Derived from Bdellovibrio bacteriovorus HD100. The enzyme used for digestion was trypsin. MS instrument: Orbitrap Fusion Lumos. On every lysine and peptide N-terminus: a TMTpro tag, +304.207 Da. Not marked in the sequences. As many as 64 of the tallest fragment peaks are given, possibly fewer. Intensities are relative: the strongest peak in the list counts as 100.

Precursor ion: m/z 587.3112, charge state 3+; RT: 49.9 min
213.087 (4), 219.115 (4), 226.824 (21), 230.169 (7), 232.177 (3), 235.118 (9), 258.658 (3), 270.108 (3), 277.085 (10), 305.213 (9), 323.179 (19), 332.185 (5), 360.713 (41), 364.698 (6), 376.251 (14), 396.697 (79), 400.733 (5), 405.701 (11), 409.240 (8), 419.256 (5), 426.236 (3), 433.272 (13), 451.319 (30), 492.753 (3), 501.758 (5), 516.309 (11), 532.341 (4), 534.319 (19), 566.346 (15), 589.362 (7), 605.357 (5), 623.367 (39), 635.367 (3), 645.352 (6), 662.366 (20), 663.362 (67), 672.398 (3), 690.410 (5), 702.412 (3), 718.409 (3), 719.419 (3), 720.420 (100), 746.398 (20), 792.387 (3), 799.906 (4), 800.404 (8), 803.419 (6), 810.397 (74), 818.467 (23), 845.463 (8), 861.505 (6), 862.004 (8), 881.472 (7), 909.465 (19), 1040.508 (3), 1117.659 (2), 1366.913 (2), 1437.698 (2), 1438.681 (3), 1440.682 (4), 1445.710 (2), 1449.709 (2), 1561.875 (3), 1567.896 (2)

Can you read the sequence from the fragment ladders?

The 3+ precursor ion, m/z 587.3112, has neutral mass 1758.912 Da.

The y ladder begins at 19.018 (water plus a proton) and is read from the C-terminus:
y1 451.319: +432.301 = K(+304.21)
y2 566.346: +115.027 = D
y3 623.367: +57.021 = G
y4 720.420: +97.053 = P
What remains between the final y ion and the whole peptide (MH+)? 1039.50 = an unread stretch

b series, read from the N-terminus, beginning at a proton (1.007):
b1 376.251: +375.244 = A with the terminal +304.21
b2 433.272: +57.021 = G
b3 534.319: +101.047 = T
b4 663.362: +129.043 = E
b5 810.397: +147.035 = M(+15.99)
b6 909.465: +99.068 = V
b7 1040.508: +131.043 = M

This spectrum was matched to AGTEM(ox)VMPGDK, which has a computed mass of 1758.914 Da.

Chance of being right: 99%
Fragment matches: internal PGD (270.11), internal EM(ox) (277.09), cleaved tag (305.21), y4^2 (360.71), b1 (376.25), y5^2 (426.24), b2 (433.27), y1 (451.32), b3-H2O (516.31), b3 (534.32), y2 (566.35), y3-H2O (605.36), y3 (623.37), a4 (635.37), b4-H2O (645.35), b4 (663.36), y4-H2O (702.41), y4 (720.42), b5-CH4SO (746.40), b5-H2O (792.39), b5 (810.40), b6-CH4SO (845.46), a6 (881.47), b6 (909.47), b7 (1040.51)